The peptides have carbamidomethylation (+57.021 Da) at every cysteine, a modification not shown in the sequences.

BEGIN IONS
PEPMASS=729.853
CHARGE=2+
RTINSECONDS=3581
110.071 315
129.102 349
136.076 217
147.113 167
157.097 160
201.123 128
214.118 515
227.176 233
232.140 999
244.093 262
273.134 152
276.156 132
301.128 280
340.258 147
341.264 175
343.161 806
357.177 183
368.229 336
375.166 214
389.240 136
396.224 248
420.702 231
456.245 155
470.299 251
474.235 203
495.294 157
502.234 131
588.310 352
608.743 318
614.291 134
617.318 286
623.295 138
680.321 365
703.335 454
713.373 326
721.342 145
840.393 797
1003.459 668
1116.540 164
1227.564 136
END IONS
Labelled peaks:
mz,ion
110.071,imm. H
136.076,imm. Y
214.118,b2
232.140,y2
244.093,int NE
273.134,int YH-CO
301.128,int YH
343.161,b3
357.177,int NEL
420.702,y7++
456.245,b4
502.234,y8++
588.310,y5
614.291,b10++
623.295,y10++
680.321,y11++
703.335,y6
721.342,parent-NH3++
840.393,y7
1003.459,y8
1116.540,y9
1227.564,b10
Candidate sequences:
* VNELYHDLQDGR: secure
Modified residues: none | Matched intensity: 66% | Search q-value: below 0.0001 | Species: Nematostella vectensis | Order not fixed by the main ion series: L8-D10, G11-R12

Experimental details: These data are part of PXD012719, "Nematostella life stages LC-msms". Sample species: Nematostella vectensis. Proteolysis: trypsin. Mass spectrometer: Q Exactive. Fragmentation method: HCD.